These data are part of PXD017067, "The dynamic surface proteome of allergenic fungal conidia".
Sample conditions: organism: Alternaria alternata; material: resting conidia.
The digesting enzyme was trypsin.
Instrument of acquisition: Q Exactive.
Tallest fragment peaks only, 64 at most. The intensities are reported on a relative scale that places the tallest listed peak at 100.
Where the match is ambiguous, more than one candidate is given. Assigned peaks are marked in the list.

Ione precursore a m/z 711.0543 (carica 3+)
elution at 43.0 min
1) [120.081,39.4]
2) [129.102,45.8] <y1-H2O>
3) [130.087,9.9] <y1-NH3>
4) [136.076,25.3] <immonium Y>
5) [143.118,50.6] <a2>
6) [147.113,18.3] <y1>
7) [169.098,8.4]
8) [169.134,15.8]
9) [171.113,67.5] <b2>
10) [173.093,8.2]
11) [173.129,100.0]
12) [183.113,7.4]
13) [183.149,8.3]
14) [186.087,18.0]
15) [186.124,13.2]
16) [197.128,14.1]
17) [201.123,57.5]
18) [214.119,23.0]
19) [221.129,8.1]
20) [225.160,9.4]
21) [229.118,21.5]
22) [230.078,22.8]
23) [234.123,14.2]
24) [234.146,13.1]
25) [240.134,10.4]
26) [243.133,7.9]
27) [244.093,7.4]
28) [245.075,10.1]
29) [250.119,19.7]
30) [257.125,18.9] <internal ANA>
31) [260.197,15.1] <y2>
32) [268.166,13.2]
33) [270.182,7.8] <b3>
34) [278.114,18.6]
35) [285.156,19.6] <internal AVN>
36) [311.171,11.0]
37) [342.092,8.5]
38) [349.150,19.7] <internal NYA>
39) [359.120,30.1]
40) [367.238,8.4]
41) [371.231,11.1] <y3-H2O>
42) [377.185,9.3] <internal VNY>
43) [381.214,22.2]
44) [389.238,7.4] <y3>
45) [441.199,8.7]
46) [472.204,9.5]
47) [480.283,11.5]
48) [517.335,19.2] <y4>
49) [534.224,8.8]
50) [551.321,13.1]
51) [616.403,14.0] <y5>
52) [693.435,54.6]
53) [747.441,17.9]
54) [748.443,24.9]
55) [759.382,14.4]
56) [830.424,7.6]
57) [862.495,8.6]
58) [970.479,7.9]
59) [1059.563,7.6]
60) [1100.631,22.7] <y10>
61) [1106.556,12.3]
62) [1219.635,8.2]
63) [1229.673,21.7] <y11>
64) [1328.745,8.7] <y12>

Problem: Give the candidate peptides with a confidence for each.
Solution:
#1 VAVNYANAVEGAEQVVKEIK (near certain, 99%)

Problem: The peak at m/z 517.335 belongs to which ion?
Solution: m/z 517.335 is due to y4, that is, the last 4 residues (KEIK), charge 1+.

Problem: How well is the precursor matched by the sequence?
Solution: The calculated m/z is 711.0513, so the error is +4.2 ppm.

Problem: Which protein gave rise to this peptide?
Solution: 1,3,8-trihydroxynaphthalene reductase (BRM2, O93802, Alternaria alternata), residues 39 to 58 (shared; other genes: 2).

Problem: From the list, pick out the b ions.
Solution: b2 and b3.